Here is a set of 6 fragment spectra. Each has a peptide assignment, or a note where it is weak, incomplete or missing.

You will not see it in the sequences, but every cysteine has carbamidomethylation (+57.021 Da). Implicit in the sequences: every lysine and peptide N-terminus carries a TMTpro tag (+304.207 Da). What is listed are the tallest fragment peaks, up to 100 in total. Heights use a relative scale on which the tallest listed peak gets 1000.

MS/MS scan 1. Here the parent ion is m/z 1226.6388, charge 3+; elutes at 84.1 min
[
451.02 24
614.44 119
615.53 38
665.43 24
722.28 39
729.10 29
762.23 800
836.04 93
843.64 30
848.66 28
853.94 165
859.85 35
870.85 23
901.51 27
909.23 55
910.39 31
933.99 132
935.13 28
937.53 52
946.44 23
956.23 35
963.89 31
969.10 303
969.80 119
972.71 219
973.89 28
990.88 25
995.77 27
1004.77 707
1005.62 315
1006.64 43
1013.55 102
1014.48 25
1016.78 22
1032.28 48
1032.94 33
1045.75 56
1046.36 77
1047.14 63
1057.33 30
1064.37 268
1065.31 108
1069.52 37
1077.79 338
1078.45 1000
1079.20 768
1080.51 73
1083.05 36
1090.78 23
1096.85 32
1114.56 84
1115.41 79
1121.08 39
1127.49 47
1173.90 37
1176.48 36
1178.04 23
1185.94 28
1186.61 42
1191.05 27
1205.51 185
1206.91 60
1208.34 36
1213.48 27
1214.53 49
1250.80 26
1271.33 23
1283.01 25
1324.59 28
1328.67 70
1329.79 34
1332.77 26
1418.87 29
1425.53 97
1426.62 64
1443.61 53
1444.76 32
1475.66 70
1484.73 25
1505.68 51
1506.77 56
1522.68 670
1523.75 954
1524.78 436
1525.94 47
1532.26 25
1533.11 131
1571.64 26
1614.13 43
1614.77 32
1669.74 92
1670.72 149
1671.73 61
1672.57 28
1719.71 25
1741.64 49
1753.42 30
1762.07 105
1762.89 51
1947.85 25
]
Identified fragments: 1078.45 (b(13)²⁺), 1523.75 (b(22)-NH3²⁺ or b(22)-H2O²⁺), 762.23 (y(11)²⁺), 1004.77 (b(12)²⁺), 1522.68 (y(11)), 969.10 (b(11)²⁺), 614.44 (y(2)), 1013.55 (y(6)), 1425.53 (y(10)), 1669.74 (y(12)), 1114.56 (y(7)), 1506.77 (y(11)-NH3+i), 1443.61 (b(7)), 1505.68 (y(11)-NH3), 615.53 (y(2)+i), 1444.76 (b(7)+i), 1213.48 (y(8)), 1332.77 (b(18)²⁺), 1571.64 (b(8)), 1014.48 (y(6)+i), 1532.26 (b(22)²⁺), 870.85 (y(13)²⁺)
Proposed sequence: FSKEEVDQM[Oxidation]FAAFPPDVTGNLDYK via the M+1 peak (0.60); or FSKEEVDQM[Oxidation]FAAFPPDVTGN[Deamidated]LDYK (0.20)

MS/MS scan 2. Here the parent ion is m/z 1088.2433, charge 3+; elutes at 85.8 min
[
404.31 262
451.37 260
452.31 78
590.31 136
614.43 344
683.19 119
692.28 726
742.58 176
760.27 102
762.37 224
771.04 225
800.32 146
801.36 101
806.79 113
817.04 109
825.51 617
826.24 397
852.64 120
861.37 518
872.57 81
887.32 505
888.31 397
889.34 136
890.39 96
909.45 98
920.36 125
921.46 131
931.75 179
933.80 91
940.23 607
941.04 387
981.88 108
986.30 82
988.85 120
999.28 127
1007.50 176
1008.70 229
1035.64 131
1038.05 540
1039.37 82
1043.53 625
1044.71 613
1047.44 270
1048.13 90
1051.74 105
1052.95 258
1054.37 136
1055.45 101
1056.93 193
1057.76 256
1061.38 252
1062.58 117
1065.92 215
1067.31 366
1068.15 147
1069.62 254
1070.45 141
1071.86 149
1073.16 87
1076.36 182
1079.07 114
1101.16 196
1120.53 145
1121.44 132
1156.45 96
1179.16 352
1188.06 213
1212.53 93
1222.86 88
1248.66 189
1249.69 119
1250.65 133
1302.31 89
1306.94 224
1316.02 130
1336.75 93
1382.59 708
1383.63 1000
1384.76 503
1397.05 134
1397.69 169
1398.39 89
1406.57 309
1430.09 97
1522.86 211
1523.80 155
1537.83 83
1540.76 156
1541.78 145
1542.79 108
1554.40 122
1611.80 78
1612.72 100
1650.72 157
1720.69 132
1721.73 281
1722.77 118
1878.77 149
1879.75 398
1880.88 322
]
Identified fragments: 1382.59 (y(9)), 1043.53 (y(6)), 825.51 (b(13)²⁺), 940.23 (b(16)²⁺), 861.37 (b(14)²⁺), 887.32 (y(4)), 614.43 (y(2)), 404.31 (b(1)), 451.37 (y(1)), 1052.95 (b(18)²⁺), 771.04 (y(11)²⁺), 762.37 (b(5)), 1188.06 (b(21)²⁺), 1522.86 (y(11)-H2O), 1248.66 (b(10)), 1007.50 (b(8)), 742.58 (y(10)²⁺), 1540.76 (y(11)), 1523.80 (y(11)-H2O+i), 1878.77 (b(16)), 800.32 (y(3)), 1120.53 (b(9)), 1541.78 (y(11)+i), 590.31 (b(3)), 1250.65 (y(20)²⁺), 1720.69 (b(14)), 920.36 (b(7)), 988.85 (b(17)²⁺), 1249.69 (b(10)+i), 806.79 (y(12)²⁺), 452.31 (y(1)+i), 1611.80 (y(12))
Proposed sequence: VSVGDSASLQCQLAGTPEIGVSWYK via the M+2 peak (0.95)

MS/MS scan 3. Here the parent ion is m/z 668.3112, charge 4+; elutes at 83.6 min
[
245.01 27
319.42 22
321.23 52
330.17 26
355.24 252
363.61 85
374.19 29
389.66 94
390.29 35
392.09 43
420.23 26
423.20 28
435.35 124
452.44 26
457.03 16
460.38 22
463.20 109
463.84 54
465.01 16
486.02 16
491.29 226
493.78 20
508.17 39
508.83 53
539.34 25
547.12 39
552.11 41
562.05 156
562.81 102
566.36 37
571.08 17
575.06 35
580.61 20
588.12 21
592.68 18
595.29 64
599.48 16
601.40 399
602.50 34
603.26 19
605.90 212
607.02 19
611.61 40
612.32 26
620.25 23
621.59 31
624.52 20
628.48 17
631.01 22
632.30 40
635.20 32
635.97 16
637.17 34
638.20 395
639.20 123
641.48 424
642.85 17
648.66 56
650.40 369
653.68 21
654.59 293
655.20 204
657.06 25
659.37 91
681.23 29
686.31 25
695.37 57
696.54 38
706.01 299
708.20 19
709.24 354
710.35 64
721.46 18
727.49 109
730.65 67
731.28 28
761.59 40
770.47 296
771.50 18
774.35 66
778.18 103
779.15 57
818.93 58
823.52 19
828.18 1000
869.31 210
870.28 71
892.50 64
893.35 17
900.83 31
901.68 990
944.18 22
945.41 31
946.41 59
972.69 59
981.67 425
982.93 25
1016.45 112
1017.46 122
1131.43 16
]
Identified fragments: 828.18 (y(14)²⁺), 901.68 (y(15)²⁺), 981.67 (y(16)²⁺), 641.48 (y(11)²⁺), 601.40 (y(15)³⁺), 638.20 (b(3)), 709.24 (b(4)), 706.01 (y(12)²⁺), 770.47 (y(13)²⁺), 654.59 (y(16)³⁺), 355.24 (b(4)²⁺), 491.29 (b(2)), 605.90 (y(10)²⁺), 869.31 (b(5)), 435.35 (b(5)²⁺), 639.20 (b(3)+i), 1016.45 (b(6)), 463.20 (a(2)), 727.49 (y(18)³⁺), 870.28 (b(5)+i), 710.35 (b(4)+i), 392.09 (a(1)), 420.23 (b(1)), 620.25 (b(3)-H2O)
Proposed sequence: N[Deamidated]AFACFDEEASGFIHEDHLR (0.98)

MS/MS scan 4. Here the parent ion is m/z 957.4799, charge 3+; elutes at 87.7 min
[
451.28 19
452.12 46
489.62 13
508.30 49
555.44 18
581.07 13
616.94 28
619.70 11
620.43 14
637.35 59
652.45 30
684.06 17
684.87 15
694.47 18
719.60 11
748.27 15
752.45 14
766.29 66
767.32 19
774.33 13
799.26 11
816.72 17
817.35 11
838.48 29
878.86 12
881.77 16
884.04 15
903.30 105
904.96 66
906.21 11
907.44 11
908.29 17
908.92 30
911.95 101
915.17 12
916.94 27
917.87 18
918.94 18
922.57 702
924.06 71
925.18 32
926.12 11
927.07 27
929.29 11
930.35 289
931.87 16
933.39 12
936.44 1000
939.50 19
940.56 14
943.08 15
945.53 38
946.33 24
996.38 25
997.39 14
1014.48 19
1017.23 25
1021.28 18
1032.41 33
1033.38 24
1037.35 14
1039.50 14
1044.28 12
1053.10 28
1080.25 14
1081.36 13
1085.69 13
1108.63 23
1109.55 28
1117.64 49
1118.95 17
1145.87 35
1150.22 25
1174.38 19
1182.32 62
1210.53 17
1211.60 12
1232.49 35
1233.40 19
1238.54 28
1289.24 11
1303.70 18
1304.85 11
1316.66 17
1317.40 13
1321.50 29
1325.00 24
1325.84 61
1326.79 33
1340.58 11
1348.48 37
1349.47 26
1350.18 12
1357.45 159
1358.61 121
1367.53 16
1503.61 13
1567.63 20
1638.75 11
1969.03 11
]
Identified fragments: 903.30 (y(5)), 766.29 (y(4)), 637.35 (y(3)), 508.30 (y(2)), 1117.64 (b(17)²⁺), 452.12 (y(5)²⁺), 1232.49 (y(8)), 1032.41 (y(6)), 652.45 (y(9)²⁺), 838.48 (b(4)), 1053.10 (b(16)²⁺), 1109.55 (b(7)), 616.94 (y(8)²⁺), 1238.54 (b(8)), 996.38 (b(6)), 1017.23 (y(16)²⁺), 1033.38 (y(6)+i), 1108.63 (b(17)-H2O²⁺), 1567.63 (b(11)), 767.32 (y(4)+i), 1233.40 (y(8)+i), 997.39 (b(6)+i)
Proposed sequence: M[Dioxidation]ELQSALEEAEASLEHEEGK (0.85)

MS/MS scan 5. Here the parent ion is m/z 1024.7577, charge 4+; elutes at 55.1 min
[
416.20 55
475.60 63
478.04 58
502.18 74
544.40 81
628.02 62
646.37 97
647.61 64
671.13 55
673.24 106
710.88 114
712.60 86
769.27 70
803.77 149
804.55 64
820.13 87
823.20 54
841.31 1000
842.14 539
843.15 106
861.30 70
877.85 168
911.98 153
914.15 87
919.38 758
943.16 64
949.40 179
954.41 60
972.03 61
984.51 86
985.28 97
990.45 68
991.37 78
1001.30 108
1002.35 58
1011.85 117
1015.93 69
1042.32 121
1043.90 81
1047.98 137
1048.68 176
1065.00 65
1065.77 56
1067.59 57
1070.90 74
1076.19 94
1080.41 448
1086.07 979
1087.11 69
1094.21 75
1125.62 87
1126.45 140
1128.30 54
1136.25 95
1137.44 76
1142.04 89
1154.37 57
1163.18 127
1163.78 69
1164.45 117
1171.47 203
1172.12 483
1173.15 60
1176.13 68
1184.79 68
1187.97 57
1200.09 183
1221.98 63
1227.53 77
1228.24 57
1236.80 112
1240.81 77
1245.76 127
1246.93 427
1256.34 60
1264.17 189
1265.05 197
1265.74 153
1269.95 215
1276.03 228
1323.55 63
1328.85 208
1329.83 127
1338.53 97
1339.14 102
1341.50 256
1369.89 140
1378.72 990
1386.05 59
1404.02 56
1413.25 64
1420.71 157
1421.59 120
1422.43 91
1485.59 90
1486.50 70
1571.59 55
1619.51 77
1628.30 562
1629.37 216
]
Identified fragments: 841.31 (y(8)), 1628.30 (b(24)²⁺), 842.14 (y(8)+i), 1341.50 (y(13)), 1328.85 (b(18)²⁺), 1171.47 (b(15)²⁺), 1265.05 (b(17)²⁺), 1200.09 (b(16)²⁺), 949.40 (b(6)), 877.85 (y(17)²⁺), 1420.71 (b(10)), 1126.45 (y(11)), 1245.76 (y(21)²⁺), 1164.45 (b(8)), 673.24 (y(6)), 1339.14 (y(22)²⁺), 1485.59 (b(21)²⁺), 544.40 (y(5)), 1094.21 (y(18)²⁺), 1323.55 (y(13)-H2O), 954.41 (y(9)), 1187.97 (y(20)²⁺), 416.20 (y(4)), 1571.59 (b(23)²⁺)
Proposed sequence: VSEEAESQQQWDTSKGEQVSQN[Deamidated]GLPAEQGSPR (0.90)

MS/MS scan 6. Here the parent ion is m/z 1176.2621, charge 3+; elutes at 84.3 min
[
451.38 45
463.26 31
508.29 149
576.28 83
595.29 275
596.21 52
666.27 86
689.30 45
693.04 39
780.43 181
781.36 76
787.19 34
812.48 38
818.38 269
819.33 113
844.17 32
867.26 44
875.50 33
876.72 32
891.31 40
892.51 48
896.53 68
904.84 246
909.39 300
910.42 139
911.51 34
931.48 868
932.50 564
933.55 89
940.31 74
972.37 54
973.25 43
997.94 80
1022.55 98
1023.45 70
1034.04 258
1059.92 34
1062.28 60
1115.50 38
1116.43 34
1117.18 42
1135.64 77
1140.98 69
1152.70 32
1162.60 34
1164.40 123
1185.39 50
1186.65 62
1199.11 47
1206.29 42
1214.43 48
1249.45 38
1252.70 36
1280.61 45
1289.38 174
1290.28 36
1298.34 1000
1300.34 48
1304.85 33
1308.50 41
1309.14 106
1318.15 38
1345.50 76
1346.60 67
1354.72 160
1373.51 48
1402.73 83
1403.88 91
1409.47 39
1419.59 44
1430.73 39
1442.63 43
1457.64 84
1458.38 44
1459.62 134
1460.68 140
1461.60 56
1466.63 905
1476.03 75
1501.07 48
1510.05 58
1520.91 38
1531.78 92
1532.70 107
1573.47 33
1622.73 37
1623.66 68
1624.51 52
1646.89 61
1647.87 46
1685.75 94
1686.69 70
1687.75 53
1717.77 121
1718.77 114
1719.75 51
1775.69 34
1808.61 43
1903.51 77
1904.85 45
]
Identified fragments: 1298.34 (y(21)²⁺), 1466.63 (b(24)²⁺), 931.48 (b(6)), 932.50 (b(6)+i), 909.39 (y(6)), 595.29 (y(3)), 818.38 (b(5)), 904.84 (y(13)²⁺), 780.43 (y(5)), 1354.72 (y(22)²⁺), 508.29 (y(2)), 1460.68 (y(10)), 910.42 (y(6)+i), 1717.77 (b(14)), 1718.77 (b(14)+i), 819.33 (b(5)+i), 1532.70 (y(25)²⁺), 1309.14 (b(21)²⁺), 1022.55 (y(7)), 1531.78 (b(12)), 666.27 (y(4)), 1457.64 (b(24)-H2O²⁺ or b(24)-NH3²⁺), 576.28 (b(3)), 1402.73 (b(11)), 997.94 (y(15)²⁺), 781.36 (y(5)+i), 940.31 (y(14)²⁺), 1023.45 (y(7)+i), 1623.66 (y(11)), 1646.89 (b(13)), 1461.60 (y(10)+i), 596.21 (y(3)+i), 1624.51 (y(11)+i), 1647.87 (b(13)+i), 451.38 (y(1)), 689.30 (b(4)), 1442.63 (y(10)-H2O), 1430.73 (b(23)²⁺), 1249.45 (y(20)²⁺), 1115.50 (b(8)), 1252.70 (b(20)²⁺), 463.26 (b(2))
Proposed sequence: SAILEIPSSTVEDAGQYN[Deamidated]CYIENASGK via the M+1 peak (0.55); or SAILEIPSSTVEDAGQ[Deamidated]YNCYIENASGK via the M+1 peak (0.30)

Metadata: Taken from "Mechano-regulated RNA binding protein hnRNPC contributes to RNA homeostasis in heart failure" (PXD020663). Sample from Homo sapiens. The study asks how extracellular matrix remodelling in heart failure changes the RNA-binding protein hnRNPC, its localisation to the sarcomeric Z-disk, and alternative splicing. The proteomics part uses hnRNPC immunoprecipitation and TMT-labelled quantitative proteomics. Protease for the digest: trypsin. Note that the data were acquired on Orbitrap Fusion Lumos with CID fragmentation. Fragment tolerance: 0.5 m/z.